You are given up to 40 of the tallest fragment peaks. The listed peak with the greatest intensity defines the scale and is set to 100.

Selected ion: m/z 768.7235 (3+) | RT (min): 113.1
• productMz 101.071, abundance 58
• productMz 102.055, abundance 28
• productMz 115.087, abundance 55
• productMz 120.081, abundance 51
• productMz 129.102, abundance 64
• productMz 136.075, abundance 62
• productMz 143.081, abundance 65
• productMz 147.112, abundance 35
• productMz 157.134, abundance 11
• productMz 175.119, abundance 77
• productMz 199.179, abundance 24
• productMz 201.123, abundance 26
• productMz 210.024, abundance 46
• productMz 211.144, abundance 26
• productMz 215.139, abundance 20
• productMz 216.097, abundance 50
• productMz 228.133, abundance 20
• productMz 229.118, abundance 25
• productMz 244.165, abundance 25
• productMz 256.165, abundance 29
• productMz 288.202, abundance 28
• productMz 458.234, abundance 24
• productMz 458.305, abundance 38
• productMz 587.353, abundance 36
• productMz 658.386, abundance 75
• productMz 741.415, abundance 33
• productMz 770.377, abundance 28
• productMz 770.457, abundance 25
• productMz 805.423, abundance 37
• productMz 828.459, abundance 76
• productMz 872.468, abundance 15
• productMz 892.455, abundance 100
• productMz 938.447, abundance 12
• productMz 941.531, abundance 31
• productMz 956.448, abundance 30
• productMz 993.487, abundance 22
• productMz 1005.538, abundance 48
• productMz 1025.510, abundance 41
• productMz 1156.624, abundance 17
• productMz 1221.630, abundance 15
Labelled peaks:
ion	m/z
y1	175.119
y2	288.202
y4	458.305
y5	587.353
y6	658.386
y7	805.423
y8	892.455
y9	1005.538
b2	143.081
b3	256.165
y8-CH4SO	828.459
y11-CH4SO	1156.624
a2	115.087
imm Q	101.071
imm E	102.055
Best candidate: AALDDQDKVQSQLSM[Oxidation]AEAVLR
Confidence in the match: 99%
Modifications: oxidation on M15
Matched intensity: 50%
Cleavages seen: 10 of 20
Protein: FYVE and coiled-coil domain-containing protein 1 (FYCO1, Q9BQS8)
Position in protein: 801-821
Species: Homo sapiens
Residues the ladder does not order: D4-Q12, A18-V19

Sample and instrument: Sample origin: Homo sapiens. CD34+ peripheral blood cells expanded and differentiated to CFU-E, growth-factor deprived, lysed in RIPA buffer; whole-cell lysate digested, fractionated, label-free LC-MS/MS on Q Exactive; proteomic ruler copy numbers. The sample: strain: primary erythroid progenitor (CFU-E) cells; material: whole cell lysate; clinical group: healthy donor; treatment: unstimulated, growth factor deprived; method: label-free LC-MS/MS, Q Exactive. Digestion of the proteins employed trypsin. Ion dissociation was performed by HCD.